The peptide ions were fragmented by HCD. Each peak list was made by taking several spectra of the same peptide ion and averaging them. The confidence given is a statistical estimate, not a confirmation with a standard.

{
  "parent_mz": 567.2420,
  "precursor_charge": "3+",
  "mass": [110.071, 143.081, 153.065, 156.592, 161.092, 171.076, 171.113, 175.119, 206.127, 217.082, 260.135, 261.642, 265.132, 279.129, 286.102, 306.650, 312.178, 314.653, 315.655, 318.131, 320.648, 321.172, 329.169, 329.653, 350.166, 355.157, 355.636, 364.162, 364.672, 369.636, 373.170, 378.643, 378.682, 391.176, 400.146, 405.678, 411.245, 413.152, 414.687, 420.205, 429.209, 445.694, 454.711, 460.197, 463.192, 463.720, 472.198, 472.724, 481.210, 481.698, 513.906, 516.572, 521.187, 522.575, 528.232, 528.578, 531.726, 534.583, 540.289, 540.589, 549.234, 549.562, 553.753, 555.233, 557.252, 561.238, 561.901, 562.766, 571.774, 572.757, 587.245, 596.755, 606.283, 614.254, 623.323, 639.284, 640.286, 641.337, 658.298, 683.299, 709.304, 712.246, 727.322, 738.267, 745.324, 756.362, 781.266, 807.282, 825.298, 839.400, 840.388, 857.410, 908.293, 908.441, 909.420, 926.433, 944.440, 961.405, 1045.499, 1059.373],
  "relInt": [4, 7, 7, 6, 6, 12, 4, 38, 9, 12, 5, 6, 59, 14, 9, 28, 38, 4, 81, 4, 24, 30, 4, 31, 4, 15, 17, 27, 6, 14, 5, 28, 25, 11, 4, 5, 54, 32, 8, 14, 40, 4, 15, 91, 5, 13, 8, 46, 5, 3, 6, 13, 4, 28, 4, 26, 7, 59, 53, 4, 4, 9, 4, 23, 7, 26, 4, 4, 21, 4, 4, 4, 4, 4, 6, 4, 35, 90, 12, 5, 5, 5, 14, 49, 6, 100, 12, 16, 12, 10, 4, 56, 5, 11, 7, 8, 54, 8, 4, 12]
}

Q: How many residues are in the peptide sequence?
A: The peptide is 13 residues long.

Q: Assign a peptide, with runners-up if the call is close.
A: (+144.10)-DMS(+79.97)PTSTDTEVHR (confident, 99%)

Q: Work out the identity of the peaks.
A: imm. H = 110.071; y2²⁺ = 156.592; y1 = 175.119; y3²⁺ = 206.127; int TD = 217.082; b1 = 260.135; y4-H2O²⁺ = 261.642; y2 = 312.178; int TDT = 318.131; y5²⁺ = 321.172; b2-H2O = 373.170; y6²⁺ = 378.682; b2 = 391.176; y3 = 411.245; y7-H2O²⁺ = 420.205; y7²⁺ = 429.209; b3-H3PO4 = 460.197; y8-H2O²⁺ = 463.720; y8²⁺ = 472.724; precursor-H3PO4³⁺ = 534.583; y4 = 540.289; b4-H3PO4 = 557.252; precursor-H2O³⁺ = 561.238; y10-H2O²⁺ = 562.766; y10²⁺ = 571.774; y11-H3PO4²⁺ = 606.283; y5-H2O = 623.323; y5 = 641.337; b5-H3PO4 = 658.298; b5-H2O = 738.267; b6-H3PO4 = 745.324; y6 = 756.362; b6-H2O = 825.298; y7-H2O = 839.400; y7-NH3 = 840.388; y7 = 857.410; y8-H2O = 926.433; y8 = 944.440; b8-H3PO4 = 961.405; y9 = 1045.499; b8 = 1059.373